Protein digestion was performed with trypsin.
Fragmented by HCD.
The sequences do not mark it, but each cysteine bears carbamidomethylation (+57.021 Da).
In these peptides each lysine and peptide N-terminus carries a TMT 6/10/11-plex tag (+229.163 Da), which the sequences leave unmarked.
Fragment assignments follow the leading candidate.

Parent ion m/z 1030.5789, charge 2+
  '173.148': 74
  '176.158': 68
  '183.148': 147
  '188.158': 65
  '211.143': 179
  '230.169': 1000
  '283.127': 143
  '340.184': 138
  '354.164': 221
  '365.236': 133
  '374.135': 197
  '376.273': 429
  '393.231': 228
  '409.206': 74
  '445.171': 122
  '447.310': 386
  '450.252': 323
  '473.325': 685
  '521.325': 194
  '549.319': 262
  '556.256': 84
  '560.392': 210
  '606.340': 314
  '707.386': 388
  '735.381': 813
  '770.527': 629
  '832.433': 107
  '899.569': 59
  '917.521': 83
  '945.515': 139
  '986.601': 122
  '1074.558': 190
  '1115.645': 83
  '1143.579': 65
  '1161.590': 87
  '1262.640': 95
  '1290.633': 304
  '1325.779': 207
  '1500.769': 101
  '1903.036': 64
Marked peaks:
- 376.273: y1
- 447.310: y2
- 560.392: y3
- 770.527: y5
- 899.569: y6
- 986.601: y7
- 1115.645: y8
- 1325.779: y10
- 393.231: b1
- 450.252: b2
- 549.319: b3
- 606.340: b4
- 735.381: b5
- 832.433: b6
- 945.515: b7
- 1074.558: b8
- 1161.590: b9
- 1290.633: b10
- 1500.769: b12
- 1143.579: b9-H2O
- 365.236: a1
- 521.325: a3
- 707.386: a5
- 917.521: a7
- 1262.640: a10
- 183.148: int PL-CO
- 211.143: int PL
- 340.184: int EPL
- 556.256: int PLESE
- 230.169: tag ion
What it could be: {"YGVGEPLESEPLIAK": "near certain, 99%"}
Chemical formula: C89[13C]8H156N18[15N]2O28 | Intensity explained: 81% | Backbone bonds with an ion: 13 of 14 | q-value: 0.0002 | Residues whose order the peaks leave open: P11-L12